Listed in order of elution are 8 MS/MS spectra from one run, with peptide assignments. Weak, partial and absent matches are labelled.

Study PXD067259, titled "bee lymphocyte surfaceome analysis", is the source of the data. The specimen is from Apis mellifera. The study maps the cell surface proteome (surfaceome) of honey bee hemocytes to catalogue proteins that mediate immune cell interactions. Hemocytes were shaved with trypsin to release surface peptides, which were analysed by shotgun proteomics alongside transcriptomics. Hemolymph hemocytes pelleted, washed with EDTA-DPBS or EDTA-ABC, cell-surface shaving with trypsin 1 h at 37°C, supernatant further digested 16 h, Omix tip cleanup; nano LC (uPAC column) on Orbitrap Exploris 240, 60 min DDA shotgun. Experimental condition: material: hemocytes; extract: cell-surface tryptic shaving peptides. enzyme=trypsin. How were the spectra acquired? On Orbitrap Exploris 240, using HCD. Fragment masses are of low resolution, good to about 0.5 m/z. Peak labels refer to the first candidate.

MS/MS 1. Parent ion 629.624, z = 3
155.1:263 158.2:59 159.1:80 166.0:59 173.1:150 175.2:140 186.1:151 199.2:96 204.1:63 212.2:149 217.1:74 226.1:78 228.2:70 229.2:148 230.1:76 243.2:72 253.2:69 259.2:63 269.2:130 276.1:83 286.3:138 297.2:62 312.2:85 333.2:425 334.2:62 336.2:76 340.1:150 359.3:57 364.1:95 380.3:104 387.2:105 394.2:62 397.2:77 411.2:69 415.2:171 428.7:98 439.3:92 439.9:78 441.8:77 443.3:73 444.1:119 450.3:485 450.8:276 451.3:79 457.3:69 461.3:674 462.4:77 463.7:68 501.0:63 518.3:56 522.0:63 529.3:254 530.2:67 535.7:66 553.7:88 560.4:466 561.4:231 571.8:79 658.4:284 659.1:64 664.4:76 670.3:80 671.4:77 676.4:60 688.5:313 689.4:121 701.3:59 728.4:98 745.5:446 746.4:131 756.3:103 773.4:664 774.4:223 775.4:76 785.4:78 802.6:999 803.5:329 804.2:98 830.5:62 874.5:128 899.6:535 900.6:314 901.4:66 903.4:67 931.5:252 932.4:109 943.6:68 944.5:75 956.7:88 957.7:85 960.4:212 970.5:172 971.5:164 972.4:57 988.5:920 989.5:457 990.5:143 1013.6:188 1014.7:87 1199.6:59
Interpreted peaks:
802.6 → y8
988.5 → b9
461.3 → y4
773.4 → b6
899.6 → y9
450.3 → y9++
560.4 → y5
989.5 → b9 13C
745.5 → y7
333.2 → y3
803.5 → y8 13C
900.6 → y9 13C
688.5 → y6
658.4 → b5
529.3 → b4
931.5 → b8
561.4 → y5 13C
774.4 → b6 13C
1013.6 → y11
415.2 → b3
175.2 → y1
286.3 → b2
746.4 → y7 13C
269.2 → b2-NH3
874.5 → b7
689.4 → y6 13C
932.4 → b8 13C
387.2 → b6++ or a3
756.3 → b6-NH3
1014.7 → y11 13C
276.1 → y2
571.8 → b11++
785.4 → y8-NH3
462.4 → y4 13C
664.4 → b13++
443.3 → y4-H2O
530.2 → b4 13C
903.4 → a8
259.2 → y2-NH3
1199.6 → b12
Interpretation: REENEDTGGPGGQVQGTR (prob. 0.99)
Elemental formula: C73H119N27O32 | Protein match: U5 small nuclear ribonucleoprotein 200 kDa helicase (LOC551530, A0A7M7MXH7)

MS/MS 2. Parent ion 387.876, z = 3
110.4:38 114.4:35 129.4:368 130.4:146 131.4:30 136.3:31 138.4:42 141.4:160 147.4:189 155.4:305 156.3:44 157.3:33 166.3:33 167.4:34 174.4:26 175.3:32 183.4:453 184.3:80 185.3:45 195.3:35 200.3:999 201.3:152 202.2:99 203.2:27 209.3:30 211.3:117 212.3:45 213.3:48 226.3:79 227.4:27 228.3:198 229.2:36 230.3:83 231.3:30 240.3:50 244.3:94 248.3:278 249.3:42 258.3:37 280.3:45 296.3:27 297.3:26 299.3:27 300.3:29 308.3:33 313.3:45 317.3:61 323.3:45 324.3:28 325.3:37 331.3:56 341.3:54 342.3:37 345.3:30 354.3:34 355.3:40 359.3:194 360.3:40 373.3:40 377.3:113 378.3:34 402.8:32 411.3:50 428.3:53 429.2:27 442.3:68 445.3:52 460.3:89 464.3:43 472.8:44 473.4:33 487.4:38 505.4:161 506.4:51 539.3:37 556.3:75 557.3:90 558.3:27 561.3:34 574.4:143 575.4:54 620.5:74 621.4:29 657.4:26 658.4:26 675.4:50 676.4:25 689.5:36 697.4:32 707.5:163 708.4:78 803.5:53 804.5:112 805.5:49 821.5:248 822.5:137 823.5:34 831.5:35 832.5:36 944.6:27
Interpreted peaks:
200.3 → a2
248.3 → y2
821.5 → y7
228.3 → b2
359.3 → y3-H2O
147.4 → y1
707.5 → y6
505.4 → y4
822.5 → y7 13C
211.3 → b2-NH3
377.3 → y3
804.5 → y7-NH3
230.3 → y2-H2O
708.4 → y6 13C
620.5 → y5
341.3 → b3
506.4 → y4 13C
411.3 → y7++
805.5 → y7-NH3 13C
323.3 → b3-H2O
313.3 → a3
487.4 → y4-H2O
354.3 → y6++
378.3 → y3 13C
621.4 → y5 13C
657.4 → b6
Interpretation: ININSDKETK (prob. 0.99)
Elemental formula: C48H84N14O19 | Protein match: Hexamerin 70c (Hex70c, A0A8U1C2Y4)

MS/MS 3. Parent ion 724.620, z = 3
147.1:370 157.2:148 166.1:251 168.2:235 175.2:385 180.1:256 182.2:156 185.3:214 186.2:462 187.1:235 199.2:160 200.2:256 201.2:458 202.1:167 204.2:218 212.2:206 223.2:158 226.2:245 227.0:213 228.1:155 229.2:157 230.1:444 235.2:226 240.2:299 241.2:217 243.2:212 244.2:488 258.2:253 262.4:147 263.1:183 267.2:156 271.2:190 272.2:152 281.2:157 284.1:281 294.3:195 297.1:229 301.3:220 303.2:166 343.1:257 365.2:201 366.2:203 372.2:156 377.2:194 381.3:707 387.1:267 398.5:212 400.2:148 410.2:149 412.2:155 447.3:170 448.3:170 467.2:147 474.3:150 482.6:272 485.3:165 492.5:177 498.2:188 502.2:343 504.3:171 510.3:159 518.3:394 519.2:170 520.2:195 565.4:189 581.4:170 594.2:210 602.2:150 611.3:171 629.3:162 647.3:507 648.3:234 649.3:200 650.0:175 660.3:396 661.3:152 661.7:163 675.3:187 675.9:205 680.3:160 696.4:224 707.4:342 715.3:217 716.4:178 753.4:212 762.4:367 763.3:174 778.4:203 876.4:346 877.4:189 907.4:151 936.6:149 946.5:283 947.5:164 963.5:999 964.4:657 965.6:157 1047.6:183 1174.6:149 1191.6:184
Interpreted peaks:
963.5 → y8
964.4 → y8 13C
647.3 → y5
230.1 → a2
660.3 → y11++
518.3 → y4
175.2 → y1
762.4 → y6
876.4 → y7
502.2 → b4-H2O
240.2 → b2-H2O
387.1 → b3-H2O
258.2 → b2
648.3 → y5 13C
753.4 → y13++
520.2 → b4
377.2 → a3
877.4 → y7 13C
1191.6 → y10
519.2 → y4 13C
303.2 → y2
157.2 → y1-H2O
400.2 → y3-NH3
Interpretation: EQM(ox)DM(ox)EGQDISNDETNQR (prob. 0.99)
Elemental formula: C81H130N26O40S2 | Protein match: Pre-mRNA-processing factor 39 (LOC408850, A0A7M7L979)

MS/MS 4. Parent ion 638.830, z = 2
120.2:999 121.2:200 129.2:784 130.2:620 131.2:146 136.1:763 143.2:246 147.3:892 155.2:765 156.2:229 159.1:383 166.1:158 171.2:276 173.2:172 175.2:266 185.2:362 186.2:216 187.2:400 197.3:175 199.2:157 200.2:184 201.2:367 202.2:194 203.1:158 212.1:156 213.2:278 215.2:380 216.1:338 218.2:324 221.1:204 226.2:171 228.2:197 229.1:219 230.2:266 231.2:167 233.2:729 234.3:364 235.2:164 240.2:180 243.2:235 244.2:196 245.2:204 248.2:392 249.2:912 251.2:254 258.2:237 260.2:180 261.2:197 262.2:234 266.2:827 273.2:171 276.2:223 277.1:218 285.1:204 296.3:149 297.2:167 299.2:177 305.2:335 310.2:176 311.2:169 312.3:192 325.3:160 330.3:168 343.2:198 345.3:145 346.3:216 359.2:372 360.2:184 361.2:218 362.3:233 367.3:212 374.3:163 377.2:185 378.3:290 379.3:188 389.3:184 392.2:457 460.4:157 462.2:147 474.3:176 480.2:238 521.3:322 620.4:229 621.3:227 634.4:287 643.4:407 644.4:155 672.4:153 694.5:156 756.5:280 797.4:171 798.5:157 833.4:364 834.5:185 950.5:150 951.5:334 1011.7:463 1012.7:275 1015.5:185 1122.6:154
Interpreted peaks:
249.2 → b2-NH3
147.3 → y1
266.2 → b2
129.2 → y1-H2O
136.1 → immonium Y
1011.7 → y9
392.2 → y4
643.4 → b5
248.2 → b2-H2O
305.2 → y3
218.2 → y2
521.3 → y5
634.4 → y6
756.5 → b6
1012.7 → y9 13C
480.2 → b4
367.3 → b3
261.2 → y5++
200.2 → y2-H2O
797.4 → y7
374.3 → y4-H2O
644.4 → b5 13C
1122.6 → y10-NH3
462.2 → b4-H2O
Interpretation: HQTLYIESSAK (prob. 0.99)
Elemental formula: C56H89N15O19 | Protein match: small monomeric GTPase (409388, A0A7M7ILQ0)

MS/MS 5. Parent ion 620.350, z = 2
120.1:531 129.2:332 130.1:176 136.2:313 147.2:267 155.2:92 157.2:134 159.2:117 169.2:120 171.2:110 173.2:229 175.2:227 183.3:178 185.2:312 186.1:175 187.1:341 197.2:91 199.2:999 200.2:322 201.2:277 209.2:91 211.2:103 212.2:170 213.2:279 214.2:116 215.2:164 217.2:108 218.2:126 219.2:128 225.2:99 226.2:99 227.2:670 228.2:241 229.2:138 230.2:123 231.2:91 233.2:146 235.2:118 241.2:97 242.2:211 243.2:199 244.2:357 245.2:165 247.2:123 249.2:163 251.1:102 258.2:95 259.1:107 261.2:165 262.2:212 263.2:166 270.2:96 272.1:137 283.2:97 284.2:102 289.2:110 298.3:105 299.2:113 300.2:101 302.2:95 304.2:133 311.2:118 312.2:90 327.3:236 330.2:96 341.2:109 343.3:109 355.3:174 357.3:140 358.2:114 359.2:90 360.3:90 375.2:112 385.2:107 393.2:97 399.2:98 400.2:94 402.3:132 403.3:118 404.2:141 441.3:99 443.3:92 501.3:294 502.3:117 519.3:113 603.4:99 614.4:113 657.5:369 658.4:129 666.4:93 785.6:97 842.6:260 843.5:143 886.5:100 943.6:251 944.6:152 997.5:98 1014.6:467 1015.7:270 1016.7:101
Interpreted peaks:
227.2 → b2-NH3 or y2-NH3
244.2 → y2 or b2
129.2 → y1-H2O
147.2 → y1
343.3 → y3 or b3
Interpretation: KDVEKPAEVPK (prob. 0.55) / ILQEAEAQLPK (prob. 0.15)

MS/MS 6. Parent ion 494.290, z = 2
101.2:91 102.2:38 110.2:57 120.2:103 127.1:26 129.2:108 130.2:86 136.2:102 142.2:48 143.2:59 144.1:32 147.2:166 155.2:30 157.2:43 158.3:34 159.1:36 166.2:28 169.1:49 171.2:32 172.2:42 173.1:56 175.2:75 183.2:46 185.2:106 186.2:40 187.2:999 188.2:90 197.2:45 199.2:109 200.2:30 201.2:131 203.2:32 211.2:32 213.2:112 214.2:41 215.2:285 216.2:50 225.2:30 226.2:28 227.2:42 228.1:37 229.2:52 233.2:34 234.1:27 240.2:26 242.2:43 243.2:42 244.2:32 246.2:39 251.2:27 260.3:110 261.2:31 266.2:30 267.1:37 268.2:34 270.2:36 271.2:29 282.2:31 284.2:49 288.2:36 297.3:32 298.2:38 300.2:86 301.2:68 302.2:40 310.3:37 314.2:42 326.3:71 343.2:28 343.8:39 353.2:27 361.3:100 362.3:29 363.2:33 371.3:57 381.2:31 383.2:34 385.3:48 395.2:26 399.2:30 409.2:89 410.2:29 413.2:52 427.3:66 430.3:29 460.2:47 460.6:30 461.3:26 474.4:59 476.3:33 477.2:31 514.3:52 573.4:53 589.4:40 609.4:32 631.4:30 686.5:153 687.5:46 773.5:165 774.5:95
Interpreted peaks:
187.2 → a2
215.2 → b2
147.2 → y1
773.5 → y7
686.5 → y6
260.3 → y2
129.2 → y1-H2O
361.3 → y3
774.5 → y7 13C
474.4 → y4
514.3 → b5
284.2 → b3-H2O
687.5 → y6 13C
197.2 → b2-H2O
242.2 → y2-H2O
589.4 → y5
609.4 → b6-H2O
399.2 → b4
362.3 → y3 13C
Interpretation: TLSPDITIK (prob. 0.99)
Elemental formula: C44H78N10O15 | Protein match: Leucine-rich repeat-containing protein DDB_G0290503 (LOC113219404, A0A7M7SSA8)

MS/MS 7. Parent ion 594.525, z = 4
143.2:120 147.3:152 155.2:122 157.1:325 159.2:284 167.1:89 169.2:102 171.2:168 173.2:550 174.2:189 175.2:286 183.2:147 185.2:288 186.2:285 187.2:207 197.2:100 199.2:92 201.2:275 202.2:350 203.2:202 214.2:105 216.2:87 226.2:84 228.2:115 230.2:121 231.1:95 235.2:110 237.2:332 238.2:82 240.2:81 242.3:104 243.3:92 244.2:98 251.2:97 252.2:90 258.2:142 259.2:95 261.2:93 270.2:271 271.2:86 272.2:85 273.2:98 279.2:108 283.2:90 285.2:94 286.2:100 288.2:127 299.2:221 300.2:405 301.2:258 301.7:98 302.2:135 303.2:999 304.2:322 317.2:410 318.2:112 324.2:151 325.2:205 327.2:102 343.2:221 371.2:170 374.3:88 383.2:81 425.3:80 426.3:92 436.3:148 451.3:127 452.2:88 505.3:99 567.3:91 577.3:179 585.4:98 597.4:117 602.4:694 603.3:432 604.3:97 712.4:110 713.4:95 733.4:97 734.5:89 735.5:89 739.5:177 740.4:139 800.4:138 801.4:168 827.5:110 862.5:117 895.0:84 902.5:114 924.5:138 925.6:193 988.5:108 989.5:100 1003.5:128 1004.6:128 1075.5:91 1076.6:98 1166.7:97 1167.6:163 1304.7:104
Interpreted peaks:
303.2 → y2
602.4 → y5
317.2 → b3
300.2 → b3-NH3
202.2 → b2
157.1 → y1-H2O
175.2 → y1
159.2 → immonium W
739.5 → y6
371.2 → b4-NH3
1003.5 → y8
902.5 → y7
505.3 → y4
1166.7 → y9
285.2 → y2-H2O
Interpretation: SNDATVGLQWHYTYHPSDQR (prob. 0.99)
Elemental formula: C104H147N31O34

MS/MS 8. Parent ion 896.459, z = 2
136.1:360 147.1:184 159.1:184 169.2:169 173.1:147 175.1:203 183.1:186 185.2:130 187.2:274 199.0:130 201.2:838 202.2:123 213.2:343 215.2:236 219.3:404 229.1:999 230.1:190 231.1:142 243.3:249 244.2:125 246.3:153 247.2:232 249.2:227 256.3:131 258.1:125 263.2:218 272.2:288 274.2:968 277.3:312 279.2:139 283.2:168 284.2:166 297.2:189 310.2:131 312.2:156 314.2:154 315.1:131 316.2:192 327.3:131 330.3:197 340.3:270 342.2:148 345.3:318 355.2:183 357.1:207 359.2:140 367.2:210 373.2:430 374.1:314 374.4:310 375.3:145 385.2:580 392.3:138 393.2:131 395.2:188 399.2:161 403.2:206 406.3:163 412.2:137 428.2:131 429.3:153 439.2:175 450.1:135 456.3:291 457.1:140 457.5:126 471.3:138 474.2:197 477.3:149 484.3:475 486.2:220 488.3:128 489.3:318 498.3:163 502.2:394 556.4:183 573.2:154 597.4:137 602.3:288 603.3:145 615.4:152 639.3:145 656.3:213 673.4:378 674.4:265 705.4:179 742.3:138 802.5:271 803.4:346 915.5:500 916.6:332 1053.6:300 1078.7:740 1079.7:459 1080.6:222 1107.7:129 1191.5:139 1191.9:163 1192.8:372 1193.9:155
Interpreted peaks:
229.1 → b2
201.2 → a2
1078.7 → y10
915.5 → y9
484.3 → b5-H2O
1079.7 → y10 13C
502.2 → b5
673.4 → y7
136.1 → immonium Y
916.6 → y9 13C
602.3 → y6
802.5 → y8
656.3 → y7-NH3
330.3 → b3
474.2 → a5
147.1 → y1
312.2 → b3-H2O
573.2 → a6
246.3 → y2
603.3 → y6 13C
359.2 → a4
1191.5 → y11
471.3 → y5-NH3
488.3 → y5
Interpretation: VETGDVIYIEANNGAVK (prob. 0.99)
Elemental formula: C78H126N20O28 | Protein match: RuvB-like helicase (409544, A0A7M7R5E0)